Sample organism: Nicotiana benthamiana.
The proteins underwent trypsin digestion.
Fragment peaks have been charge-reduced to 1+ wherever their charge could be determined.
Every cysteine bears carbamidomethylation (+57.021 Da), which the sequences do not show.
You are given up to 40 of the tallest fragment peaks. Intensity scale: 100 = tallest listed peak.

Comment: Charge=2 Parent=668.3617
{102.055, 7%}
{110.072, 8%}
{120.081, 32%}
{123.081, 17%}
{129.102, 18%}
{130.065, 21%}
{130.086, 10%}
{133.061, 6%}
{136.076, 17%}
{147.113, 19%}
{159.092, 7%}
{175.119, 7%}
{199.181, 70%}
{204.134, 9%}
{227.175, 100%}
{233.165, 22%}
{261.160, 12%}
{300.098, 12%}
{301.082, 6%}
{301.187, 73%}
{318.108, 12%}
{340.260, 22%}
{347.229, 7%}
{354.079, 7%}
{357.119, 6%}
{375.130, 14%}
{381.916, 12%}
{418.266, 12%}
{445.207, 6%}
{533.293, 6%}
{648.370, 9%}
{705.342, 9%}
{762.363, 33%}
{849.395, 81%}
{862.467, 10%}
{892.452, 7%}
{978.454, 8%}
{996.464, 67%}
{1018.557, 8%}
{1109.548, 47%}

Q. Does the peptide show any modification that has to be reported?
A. No, none.

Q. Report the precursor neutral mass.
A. Subtract 1.00728 from the m/z and multiply the result by 2: 1334.709 Da.

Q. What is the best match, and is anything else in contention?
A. LLLFSGGDDASIK - very high

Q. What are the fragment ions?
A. 120.08 (immonium F) | 129.10 (y1-H2O) | 130.09 (y1-NH3) | 147.11 (y1) | 199.18 (a2) | 227.18 (b2) | 233.17 (int(LF-CO)) | 261.16 (int(LF)) | 340.26 (b3) | 347.23 (y3) | 418.27 (y4) | 533.29 (y5) | 705.34 (y7) | 762.36 (y8) | 849.40 (y9) | 978.45 (y10-H2O) | 996.46 (y10) | 1109.55 (y11)

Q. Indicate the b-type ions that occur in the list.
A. b2 and b3.